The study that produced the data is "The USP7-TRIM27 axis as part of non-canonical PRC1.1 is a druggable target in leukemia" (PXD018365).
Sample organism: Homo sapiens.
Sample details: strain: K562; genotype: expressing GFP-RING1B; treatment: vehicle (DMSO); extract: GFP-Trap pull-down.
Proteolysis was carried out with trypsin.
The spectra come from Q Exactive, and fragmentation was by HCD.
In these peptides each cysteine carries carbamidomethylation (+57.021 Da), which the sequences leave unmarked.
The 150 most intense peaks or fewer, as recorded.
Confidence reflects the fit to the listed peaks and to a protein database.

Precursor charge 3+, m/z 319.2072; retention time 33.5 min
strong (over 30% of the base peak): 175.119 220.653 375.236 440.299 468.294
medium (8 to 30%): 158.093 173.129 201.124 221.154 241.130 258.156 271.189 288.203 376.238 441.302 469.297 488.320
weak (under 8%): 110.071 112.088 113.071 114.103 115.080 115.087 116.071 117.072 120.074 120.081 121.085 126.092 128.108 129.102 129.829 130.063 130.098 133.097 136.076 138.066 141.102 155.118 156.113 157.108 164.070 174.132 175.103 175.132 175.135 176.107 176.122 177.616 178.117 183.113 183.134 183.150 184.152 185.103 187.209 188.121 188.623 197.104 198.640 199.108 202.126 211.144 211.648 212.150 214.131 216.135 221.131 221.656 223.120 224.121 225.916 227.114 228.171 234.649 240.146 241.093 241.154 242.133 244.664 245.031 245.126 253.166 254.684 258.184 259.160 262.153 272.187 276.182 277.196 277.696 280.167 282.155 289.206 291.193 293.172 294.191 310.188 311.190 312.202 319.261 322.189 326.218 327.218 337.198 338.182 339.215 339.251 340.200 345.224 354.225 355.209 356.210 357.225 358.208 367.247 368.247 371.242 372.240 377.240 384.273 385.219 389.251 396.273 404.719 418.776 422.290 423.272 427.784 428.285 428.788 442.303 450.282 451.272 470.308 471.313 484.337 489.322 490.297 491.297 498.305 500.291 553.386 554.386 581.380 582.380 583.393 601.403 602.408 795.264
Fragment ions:
imm(R-NH3): 112.088
y1-H2O: 157.108
y1-NH3: 158.093
int LS-CO: 173.129
int LS-CO isotope: 174.132
y1: 175.119
int LS-H2O: 183.113
int PL-CO: 183.150
int PL-CO isotope: 184.152
y3++: 188.121
y3++ isotope: 188.623
int LS: 201.124
int LS isotope: 202.126
int PL: 211.144
int PL isotope: 212.150
b4++: 234.649
b2-H2O: 240.146
b2-NH3: 241.130
b2-NH3 isotope: 242.133
y4++: 244.664
b2: 258.156
b2 isotope: 259.160
y2: 288.203
y2 isotope: 289.206
b5++: 291.193
a3: 327.218
b3-H2O: 337.198
b3-NH3: 338.182
b3: 355.209
b3 isotope: 356.210
y3-H2O: 357.225
y3-NH3: 358.208
int RPL: 367.247
y3: 375.236
y3 isotope: 376.238
y3 2nd isotope: 377.240
y7-H2O++: 418.776
y7++: 427.784
y7++ isotope: 428.285
y7++ 2nd isotope: 428.788
a4: 440.299
a4 isotope: 441.302
a4 2nd isotope: 442.303
b4-H2O: 450.282
b4-NH3: 451.272
b4: 468.294
b4 isotope: 469.297
y4-H2O: 470.308
y4-H2O isotope: 471.313
y4: 488.320
y4 isotope: 489.322
a5: 553.386
a5 isotope: 554.386
b5: 581.380
b5 isotope: 582.380
y5-H2O: 583.393
y5: 601.403
y5 isotope: 602.408
Match: TRPLLSIR
How sure: 0.99
Close rivals: none
Elemental formula: C42H78N14O11; Error: +2.4 ppm; Intensity explained: 75%; Source protein: Polycomb group RING finger protein 2 (PCGF2, P35227); Protein positions: 63-70; Protein's organism: Homo sapiens; Neutral mass: 954.600 Da